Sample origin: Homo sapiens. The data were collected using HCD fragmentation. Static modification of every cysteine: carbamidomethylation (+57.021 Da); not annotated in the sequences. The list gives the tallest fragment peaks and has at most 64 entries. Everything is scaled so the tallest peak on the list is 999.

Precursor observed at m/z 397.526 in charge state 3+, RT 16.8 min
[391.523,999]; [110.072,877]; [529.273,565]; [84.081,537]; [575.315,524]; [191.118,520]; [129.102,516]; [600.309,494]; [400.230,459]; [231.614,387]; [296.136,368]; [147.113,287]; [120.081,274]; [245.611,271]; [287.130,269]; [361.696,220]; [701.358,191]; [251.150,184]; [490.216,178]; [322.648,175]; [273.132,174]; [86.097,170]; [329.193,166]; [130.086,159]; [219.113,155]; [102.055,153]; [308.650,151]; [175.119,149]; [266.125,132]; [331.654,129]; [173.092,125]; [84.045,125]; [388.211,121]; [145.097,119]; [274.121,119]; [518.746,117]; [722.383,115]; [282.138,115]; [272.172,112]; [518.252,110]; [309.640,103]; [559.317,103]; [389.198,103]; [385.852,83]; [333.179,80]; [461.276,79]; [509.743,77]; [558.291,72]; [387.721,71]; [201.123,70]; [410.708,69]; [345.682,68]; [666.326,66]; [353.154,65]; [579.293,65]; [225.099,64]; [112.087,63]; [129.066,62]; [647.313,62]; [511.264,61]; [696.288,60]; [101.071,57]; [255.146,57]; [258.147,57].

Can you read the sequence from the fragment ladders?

With m/z 397.526 and charge 3+, the precursor has a neutral mass of 1189.556 Da.

Reading the y ions from the C-terminus, with water plus a proton (19.018) as the start:
y1 175.119: +156.101 = R
y2 272.172: +97.053 = P
y3 329.193: +57.021 = G
y4 400.230: +71.037 = A
y5 529.273: +129.043 = E
y6 600.309: +71.036 = A
y7 701.358: +101.049 = T
Difference between MH+ and the last y ion: 489.21 = unidentified residues

b series from the N-terminal end, starting value H+ (1.007):
b2 266.125: +265.118 = a gap that could be H + Q
b3 353.154: +87.029 = S
b4 490.216: +137.062 = H

What the steps support is <265.118>SHTAEAGPR; they leave the rest open.

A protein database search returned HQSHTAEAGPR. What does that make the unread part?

Gap 265.118 -> HQ (265.117)
Calculated mass 1189.559 Da; observed 1189.556 Da.

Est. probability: 90%
Ions assigned:
175.119 y1
272.172 y2
329.193 y3
400.230 y4
529.273 y5
600.309 y6
701.358 y7
266.125 b2
353.154 b3
490.216 b4
245.611 b4++
296.136 b5++
331.654 b6++
255.146 y2-NH3
511.264 y5-H2O
410.708 y8-H2O++
518.252 y10-H2O++
518.746 y10-NH3++
287.130 b5-H2O++
322.648 b6-H2O++
391.523 parent-H2O+++
129.066 int AG
145.097 int TA-CO
173.092 int TA
225.099 int SH
84.045 Imm-E-H2O
101.071 Imm-Q
102.055 Imm-E
110.072 Imm-H
112.087 Imm-R-NH3